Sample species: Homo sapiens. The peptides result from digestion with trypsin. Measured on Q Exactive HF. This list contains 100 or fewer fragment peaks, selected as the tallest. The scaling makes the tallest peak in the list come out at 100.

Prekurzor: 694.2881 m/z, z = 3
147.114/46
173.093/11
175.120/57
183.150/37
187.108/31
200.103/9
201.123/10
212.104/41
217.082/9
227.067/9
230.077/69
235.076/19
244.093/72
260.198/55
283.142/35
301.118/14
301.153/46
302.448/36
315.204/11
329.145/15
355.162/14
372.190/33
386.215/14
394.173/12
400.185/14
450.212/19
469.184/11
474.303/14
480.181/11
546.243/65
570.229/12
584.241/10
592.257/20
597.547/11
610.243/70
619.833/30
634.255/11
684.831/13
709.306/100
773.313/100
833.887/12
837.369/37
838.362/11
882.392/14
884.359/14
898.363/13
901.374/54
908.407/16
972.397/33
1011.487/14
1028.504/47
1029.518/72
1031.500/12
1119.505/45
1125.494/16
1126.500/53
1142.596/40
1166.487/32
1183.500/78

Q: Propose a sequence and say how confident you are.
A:
  GGDVASM[Oxidation]YTPNAQYC[Carbamidomethyl]QM[Oxidation]R (99%)

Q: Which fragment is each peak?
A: [(175.120, "y1"), (450.212, "y3"), (610.243, "y4"), (773.313, "y5"), (901.374, "y6"), (972.397, "y7"), (1183.500, "y9"), (592.257, "y9 2+"), (230.077, "b3"), (329.145, "b4"), (400.185, "b5"), (634.255, "b7"), (898.363, "b9"), (386.215, "y3-CH4SO"), (546.243, "y4-CH4SO"), (709.306, "y5-CH4SO"), (837.369, "y6-CH4SO"), (908.407, "y7-CH4SO"), (1119.505, "y9-CH4SO"), (1166.487, "y9-NH3"), (301.153, "a4"), (372.190, "a5"), (283.142, "internal PNA")]